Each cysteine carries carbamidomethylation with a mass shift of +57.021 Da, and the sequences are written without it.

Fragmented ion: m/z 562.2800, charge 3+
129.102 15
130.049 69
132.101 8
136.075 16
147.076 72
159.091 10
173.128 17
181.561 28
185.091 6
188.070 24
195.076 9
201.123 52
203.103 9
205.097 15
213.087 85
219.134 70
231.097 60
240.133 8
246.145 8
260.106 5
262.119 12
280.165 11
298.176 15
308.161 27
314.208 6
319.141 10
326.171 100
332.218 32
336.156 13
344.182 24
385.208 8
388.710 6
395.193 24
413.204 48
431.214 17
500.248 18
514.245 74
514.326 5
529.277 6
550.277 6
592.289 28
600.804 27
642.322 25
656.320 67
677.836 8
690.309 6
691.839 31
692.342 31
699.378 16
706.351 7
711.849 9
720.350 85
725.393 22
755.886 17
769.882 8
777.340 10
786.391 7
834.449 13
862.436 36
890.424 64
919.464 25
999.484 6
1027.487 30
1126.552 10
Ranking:
* MRECISIHVGQAGVQ [99%]
Modified residues: only the fixed ones; Formula: C69H117N23O22S2; Explained intensity: 37%; Measured neutral mass: 1683.818 Da; Peptide ends: one end was not made by the enzyme; Order not shown by the fragments: M1-I5
Peak annotations:
- b13++, 720.350
- b8++, 514.245
- y1, 147.076
- y1-NH3, 130.049
- b11++, 656.320
- b7, 890.424
- b12++ 13C, 692.342
- b12++, 691.839
- b8, 1027.487
- b10++, 592.289
- b9, 1126.552
- b6, 777.340
- y2, 246.145
- b14++, 769.882
- b5, 690.309
- a8, 999.484
- int(ISI), 314.208

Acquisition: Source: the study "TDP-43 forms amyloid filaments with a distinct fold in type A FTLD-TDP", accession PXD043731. The sample analysed here came from Homo sapiens. Proteins were cut into peptides with chymotrypsin. Peptides were fragmented with HCD and the spectra were recorded on Orbitrap Eclipse.